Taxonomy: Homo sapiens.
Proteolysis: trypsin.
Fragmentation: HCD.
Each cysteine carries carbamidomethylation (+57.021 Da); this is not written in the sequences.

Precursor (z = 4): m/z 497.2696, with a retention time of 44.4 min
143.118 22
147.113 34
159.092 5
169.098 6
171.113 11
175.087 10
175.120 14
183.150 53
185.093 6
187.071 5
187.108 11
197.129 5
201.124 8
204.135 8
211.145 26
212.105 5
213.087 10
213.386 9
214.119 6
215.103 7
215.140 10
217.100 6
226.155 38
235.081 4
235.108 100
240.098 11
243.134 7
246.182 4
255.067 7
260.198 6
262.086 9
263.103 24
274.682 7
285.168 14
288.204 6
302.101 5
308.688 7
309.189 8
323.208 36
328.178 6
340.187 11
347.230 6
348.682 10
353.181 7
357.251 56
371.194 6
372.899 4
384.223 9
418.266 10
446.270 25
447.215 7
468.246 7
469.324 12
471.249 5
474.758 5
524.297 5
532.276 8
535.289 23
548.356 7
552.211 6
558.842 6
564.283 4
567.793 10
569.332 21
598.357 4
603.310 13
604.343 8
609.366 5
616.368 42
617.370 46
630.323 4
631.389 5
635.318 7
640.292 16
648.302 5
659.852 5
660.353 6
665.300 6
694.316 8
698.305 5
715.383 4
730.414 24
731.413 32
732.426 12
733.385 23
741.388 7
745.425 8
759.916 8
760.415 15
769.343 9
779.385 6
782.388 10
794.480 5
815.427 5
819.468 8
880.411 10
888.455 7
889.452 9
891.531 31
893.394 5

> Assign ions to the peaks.
y1 +K 147.113, y2 +L 260.198, y3 +P 357.251, y5 +PD 569.332, y5 2+ 285.168, y7 +PK 794.480, y8 +P 891.531, y8 2+ 446.270, y10 2+ +PK 558.842, y10 3+ 372.899, y11 2+ +T 609.366, y14 2+ +GDE 759.916, y16 2+ +EQ 888.455, b2 +PL 211.145, b3 +E 340.187, b4 +Q 468.246, b6 +GD 640.292, b7 +E 769.343, y15-NH3 2+ 815.427, a2 183.150, int GDE 302.101, int PKP 323.208, int LEQ-H2O 353.181, int LEQ 371.194, int PPKPD 535.289, int PKPPK 548.356, y14 2+ M+1 760.415

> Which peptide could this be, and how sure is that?
PLEQGDETPKPPKPDPLK
Reliability: 99%

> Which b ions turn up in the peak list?
b2, b3, b4, b6 and b7.

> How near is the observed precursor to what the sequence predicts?
Expected m/z 497.2690; deviation +1.2 ppm.